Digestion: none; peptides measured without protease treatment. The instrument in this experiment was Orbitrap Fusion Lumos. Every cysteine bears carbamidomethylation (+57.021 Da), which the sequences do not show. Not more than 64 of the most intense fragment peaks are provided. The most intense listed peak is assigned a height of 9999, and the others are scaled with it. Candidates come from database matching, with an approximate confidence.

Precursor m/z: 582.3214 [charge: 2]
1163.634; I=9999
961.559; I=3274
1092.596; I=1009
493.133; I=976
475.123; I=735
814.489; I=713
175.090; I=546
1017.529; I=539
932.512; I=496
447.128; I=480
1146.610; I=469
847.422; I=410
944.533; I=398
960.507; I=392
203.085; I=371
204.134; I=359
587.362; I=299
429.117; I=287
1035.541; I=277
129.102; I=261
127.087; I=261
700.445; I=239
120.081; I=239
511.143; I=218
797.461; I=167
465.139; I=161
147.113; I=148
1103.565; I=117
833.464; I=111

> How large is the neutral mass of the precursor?
With 1.00728 as the proton mass, (m/z − 1.00728) × 2 = 1162.628 Da.

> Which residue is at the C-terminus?
It is lysine (K).

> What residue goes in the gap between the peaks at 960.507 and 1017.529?
The step is 57.022; glycine (G) has residue mass 57.021 and matches it.

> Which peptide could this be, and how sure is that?
AMFNIRNIGK
Assignment confidence: 0.99
Not ruled out: n/a

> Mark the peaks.
120.081 imm F | 129.102 y1-18 | 147.113 y1 | 175.090 a2 | 203.085 b2 | 204.134 y2 | 587.362 y5 | 700.445 y6 | 797.461 y7-17 | 814.489 y7 | 847.422 b7 | 932.512 a8 | 944.533 y8-17 | 960.507 b8 | 961.559 y8 | 1017.529 b9 | 1092.596 y9 | 1163.634 precursor